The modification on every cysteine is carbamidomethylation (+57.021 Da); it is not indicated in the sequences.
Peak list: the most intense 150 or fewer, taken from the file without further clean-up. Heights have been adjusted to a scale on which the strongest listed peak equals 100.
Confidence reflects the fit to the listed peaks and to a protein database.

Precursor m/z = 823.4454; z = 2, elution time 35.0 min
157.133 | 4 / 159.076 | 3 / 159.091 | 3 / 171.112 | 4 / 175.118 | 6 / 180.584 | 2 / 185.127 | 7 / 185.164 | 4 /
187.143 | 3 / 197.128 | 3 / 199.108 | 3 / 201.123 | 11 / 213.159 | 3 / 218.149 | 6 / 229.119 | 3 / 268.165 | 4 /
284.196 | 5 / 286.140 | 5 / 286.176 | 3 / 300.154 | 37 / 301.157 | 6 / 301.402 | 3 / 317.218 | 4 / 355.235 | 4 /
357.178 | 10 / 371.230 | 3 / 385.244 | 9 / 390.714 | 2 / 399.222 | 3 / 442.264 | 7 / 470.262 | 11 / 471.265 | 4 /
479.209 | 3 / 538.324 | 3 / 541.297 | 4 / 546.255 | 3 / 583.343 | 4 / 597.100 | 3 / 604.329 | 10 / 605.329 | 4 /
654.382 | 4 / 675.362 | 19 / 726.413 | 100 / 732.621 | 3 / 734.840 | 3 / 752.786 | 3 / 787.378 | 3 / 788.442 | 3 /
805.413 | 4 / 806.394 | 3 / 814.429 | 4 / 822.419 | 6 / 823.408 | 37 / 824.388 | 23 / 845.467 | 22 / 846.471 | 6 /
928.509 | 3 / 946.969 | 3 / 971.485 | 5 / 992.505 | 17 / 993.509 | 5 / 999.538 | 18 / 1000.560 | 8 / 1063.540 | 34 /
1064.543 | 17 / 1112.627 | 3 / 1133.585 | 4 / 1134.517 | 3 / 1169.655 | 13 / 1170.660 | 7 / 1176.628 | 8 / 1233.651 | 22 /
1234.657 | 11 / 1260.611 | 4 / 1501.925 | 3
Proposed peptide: LADIGIAM(+15.99)GIAGTEVAK
Reliability: 99%
Next best: none
Chemical formula: C71H124N18O24S
Calculated mass: 1644.8757 Da
Mass error: +0.4 ppm
Matched intensity: 57%
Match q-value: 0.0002
Fragment annotation: 218.149 -> y2, 317.218 -> y3, 604.329 -> y6, 675.362 -> y7, 788.442 -> y8, 845.467 -> y9, 992.505 -> y10, 1063.540 -> y11, 1176.628 -> y12, 1233.651 -> y13, 185.127 -> b2, 300.154 -> b3, 470.262 -> b5, 583.343 -> b6, 654.382 -> b7, 201.123 -> y2-NH3, 928.509 -> y10-CH4SO, 999.538 -> y11-CH4SO, 1112.627 -> y12-CH4SO, 1169.655 -> y13-CH4SO, 157.133 -> a2, 442.264 -> a5, 814.429 -> p-H2O^2, 159.076 -> internal GT, 171.112 -> internal IG, 229.119 -> internal DI, 284.196 -> internal IGI, 286.140 -> internal DIG, 355.235 -> internal IGIA, 357.178 -> internal ADIG, 399.222 -> internal DIGI, 301.157 -> b3 M+1, 471.265 -> b5 M+1, 605.329 -> y6 M+1, 846.471 -> y9 M+1, 993.509 -> y10 M+1, 1064.543 -> y11 M+1, 1170.660 -> y13-CH4SO M+1, 1234.657 -> y13 M+1

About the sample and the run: The sample is from Nicotiana benthamiana. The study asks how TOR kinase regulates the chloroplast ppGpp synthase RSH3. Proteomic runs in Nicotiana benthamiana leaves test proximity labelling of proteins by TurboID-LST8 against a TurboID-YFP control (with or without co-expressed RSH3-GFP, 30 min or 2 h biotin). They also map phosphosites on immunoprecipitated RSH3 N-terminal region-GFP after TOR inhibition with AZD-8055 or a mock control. Digestion of the proteins employed trypsin. Fragment spectra were generated by HCD and measured on Q Exactive.